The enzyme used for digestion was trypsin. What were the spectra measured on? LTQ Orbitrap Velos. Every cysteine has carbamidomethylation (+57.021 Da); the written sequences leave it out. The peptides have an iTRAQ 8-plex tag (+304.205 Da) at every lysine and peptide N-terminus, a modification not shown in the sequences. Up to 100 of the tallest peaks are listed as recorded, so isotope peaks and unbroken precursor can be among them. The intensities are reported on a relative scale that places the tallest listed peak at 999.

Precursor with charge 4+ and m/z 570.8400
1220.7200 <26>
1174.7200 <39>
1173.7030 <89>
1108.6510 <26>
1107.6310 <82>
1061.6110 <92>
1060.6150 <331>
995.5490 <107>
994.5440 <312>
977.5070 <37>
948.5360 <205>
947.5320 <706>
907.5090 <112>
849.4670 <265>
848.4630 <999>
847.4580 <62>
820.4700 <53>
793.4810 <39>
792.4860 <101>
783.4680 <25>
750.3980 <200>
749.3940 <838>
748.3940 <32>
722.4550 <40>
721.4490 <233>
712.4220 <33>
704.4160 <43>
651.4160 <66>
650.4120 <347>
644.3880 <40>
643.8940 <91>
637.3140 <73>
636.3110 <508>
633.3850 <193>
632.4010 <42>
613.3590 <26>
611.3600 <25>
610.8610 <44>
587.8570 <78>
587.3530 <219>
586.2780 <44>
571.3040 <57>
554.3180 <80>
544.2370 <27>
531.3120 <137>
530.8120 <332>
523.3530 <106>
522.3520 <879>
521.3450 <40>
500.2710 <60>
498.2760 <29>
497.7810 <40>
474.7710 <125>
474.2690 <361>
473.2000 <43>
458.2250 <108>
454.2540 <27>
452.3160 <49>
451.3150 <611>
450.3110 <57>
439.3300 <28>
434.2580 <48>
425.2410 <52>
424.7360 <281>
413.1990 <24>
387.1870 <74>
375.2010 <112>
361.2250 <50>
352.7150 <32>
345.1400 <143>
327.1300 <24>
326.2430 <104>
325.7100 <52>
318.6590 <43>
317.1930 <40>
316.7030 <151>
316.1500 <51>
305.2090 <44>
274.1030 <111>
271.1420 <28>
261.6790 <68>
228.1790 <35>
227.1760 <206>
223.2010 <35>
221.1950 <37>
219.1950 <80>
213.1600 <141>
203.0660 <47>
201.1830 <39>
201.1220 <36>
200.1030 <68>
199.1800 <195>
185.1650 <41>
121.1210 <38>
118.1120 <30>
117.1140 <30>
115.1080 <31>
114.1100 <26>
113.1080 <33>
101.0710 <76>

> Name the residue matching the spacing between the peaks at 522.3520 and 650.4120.
With a residue mass of 128.0586, glutamine (Q) matches the gap of 128.0600.

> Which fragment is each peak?
451.3150 is y(1), 522.3520 is y(2), 261.6790 is y(2)++, 650.4120 is y(3), 325.7100 is y(3)++, 721.4490 is y(4), 361.2250 is y(4)++, 792.4860 is y(5), 907.5090 is y(6), 454.2540 is y(6)++, 994.5440 is y(7), 497.7810 is y(7)++, 1107.6310 is y(8), 554.3180 is y(8)++, 1220.7200 is y(9), 610.8610 is y(9)++, 434.2580 is b(1), 636.3110 is b(3), 749.3940 is b(4), 848.4630 is b(5), 947.5320 is b(6), 1060.6150 is b(7), 1173.7030 is b(8), 632.4010 is y(3)-H2O, 633.3850 is y(3)-NH3, 317.1930 is y(3)-NH3++, 704.4160 is y(4)-NH3, 352.7150 is y(4)-NH3++, 977.5070 is y(7)-NH3, 820.4700 is a(5), 185.1650 is internal LV-CO, 199.1800 is internal LL-CO, 200.1030 is internal AQ, 201.1220 is internal IS, 203.0660 is internal SD, 213.1600 is internal LV, 227.1760 is internal LL, 274.1030 is internal SDA, 316.1500 is internal SDL, 326.2430 is internal VLL, 345.1400 is internal SDAA, 387.1870 is internal ISDA, 439.3300 is internal VLLI, 101.0710 is imm. Q, 305.2090 is cleaved tag, 113.1080 is reporter ion, 114.1100 is reporter ion, 115.1080 is reporter ion, 117.1140 is reporter ion, 118.1120 is reporter ion, 121.1210 is reporter ion, 228.1790 is internal LL isotope, 452.3160 is y(1) isotope, 523.3530 is y(2) isotope, 611.3600 is y(9)++ isotope, 637.3140 is b(3) isotope, 651.4160 is y(3) isotope, 722.4550 is y(4) isotope, 750.3980 is b(4) isotope, 849.4670 is b(5) isotope, 948.5360 is b(6) isotope, 995.5490 is y(7) isotope, 1061.6110 is b(7) isotope

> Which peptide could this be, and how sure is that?
ESDLVVLLISDAAQAK, confident

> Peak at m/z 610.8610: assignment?
The peak at m/z 610.8610 is the ion y(9)++, which here means the last 9 residues (LISDAAQAK), charge 2+.

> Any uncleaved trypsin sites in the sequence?
No.